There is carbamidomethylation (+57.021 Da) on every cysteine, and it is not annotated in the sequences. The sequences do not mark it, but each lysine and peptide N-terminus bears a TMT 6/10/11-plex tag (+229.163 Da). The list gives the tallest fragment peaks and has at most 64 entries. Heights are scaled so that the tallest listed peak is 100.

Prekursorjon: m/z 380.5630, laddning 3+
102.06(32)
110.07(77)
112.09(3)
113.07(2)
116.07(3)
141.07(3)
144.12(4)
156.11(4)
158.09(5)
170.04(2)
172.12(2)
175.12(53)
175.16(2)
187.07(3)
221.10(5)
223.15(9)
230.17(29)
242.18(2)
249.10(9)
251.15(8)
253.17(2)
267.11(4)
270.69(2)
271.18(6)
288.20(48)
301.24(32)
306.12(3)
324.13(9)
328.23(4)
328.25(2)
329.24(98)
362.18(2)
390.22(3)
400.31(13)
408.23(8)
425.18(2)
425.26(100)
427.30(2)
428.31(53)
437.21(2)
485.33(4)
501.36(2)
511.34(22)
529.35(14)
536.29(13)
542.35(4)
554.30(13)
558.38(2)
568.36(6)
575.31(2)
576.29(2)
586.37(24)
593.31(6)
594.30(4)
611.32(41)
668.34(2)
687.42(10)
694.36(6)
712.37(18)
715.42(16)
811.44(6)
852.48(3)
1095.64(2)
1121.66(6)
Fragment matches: 175.12: y1+ +R, 288.20: y2+ +I, 425.26: y3+ +H, 554.30: y4+ +E, 611.32: y5+ +G, 712.37: y6+ +T, 811.44: y7+ +V, 329.24: b1+ +V, 428.31: b2+ +V, 529.35: b3+ +T, 586.37: b4+ +G, 715.42: b5+ +E, 852.48: b6+ +H, 158.09: y1-NH3+, 271.18: y2-NH3+, 408.23: y3-NH3+, 536.29: y4-H2O+, 593.31: y5-H2O+, 594.30: y5-NH3+, 694.36: y6-H2O+, 511.34: b3-H2O+, 568.36: b4-H2O+, 301.24: a1+, 400.31: a2+, 501.36: a3+, 558.38: a4+, 687.42: a5+, 187.07: int GE, 223.15: int HI-CO, 249.10: int EH-H2O, 251.15: int HI, 267.11: int EH, 306.12: int GEH-H2O, 324.13: int GEH, 425.18: int TGEH, 437.21: int GEHI, 102.06: immonium E, 110.07: immonium H, 112.09: immonium R-NH3, 230.17: intact tag
Match: VVTGEHIR 99%
Modifications: only the fixed ones | Formula: C47[13C]4H87N14[15N]O14 | Error: +0.9 ppm | Share of listed intensity explained: 93% | Bond coverage: 7 of 7 | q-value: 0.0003 | From protein: Peptidase S1 domain-containing protein (NEMVEDRAFT_v1g170524, A7SGX1) | Protein's organism: Nematostella vectensis | Residues whose order the peaks leave open: none

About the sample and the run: Sample from Nematostella vectensis. Sample conditions: material: decellularized mesoglea (extracellular matrix). Protein digestion was performed with trypsin. The instrument used was Q Exactive.